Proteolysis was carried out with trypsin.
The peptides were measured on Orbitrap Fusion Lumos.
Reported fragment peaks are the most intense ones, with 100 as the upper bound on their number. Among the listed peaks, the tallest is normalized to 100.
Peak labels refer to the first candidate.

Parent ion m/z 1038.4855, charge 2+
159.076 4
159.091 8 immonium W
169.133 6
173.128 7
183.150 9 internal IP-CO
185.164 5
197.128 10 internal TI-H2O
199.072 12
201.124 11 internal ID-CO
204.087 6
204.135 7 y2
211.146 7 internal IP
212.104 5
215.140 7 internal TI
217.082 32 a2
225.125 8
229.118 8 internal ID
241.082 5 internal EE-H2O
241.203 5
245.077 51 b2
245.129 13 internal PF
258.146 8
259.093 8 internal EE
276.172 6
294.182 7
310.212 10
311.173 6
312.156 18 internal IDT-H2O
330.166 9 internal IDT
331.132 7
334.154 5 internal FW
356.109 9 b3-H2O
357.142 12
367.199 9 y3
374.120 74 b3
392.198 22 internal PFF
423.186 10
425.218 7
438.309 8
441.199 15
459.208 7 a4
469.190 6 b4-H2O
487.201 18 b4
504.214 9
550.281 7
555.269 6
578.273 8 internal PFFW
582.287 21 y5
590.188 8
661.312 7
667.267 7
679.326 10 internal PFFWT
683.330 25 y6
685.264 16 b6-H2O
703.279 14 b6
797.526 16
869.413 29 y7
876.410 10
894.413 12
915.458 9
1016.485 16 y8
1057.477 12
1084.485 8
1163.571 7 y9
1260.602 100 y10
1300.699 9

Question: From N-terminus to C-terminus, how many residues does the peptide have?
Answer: Number of residues: 17.

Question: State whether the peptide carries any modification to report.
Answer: Yes: deamidation on N1.

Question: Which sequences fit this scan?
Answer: N[Deamidated]EEIDTIPFFWTSQYGK [98%]

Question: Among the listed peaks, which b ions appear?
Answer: b2, b3, b4 and b6.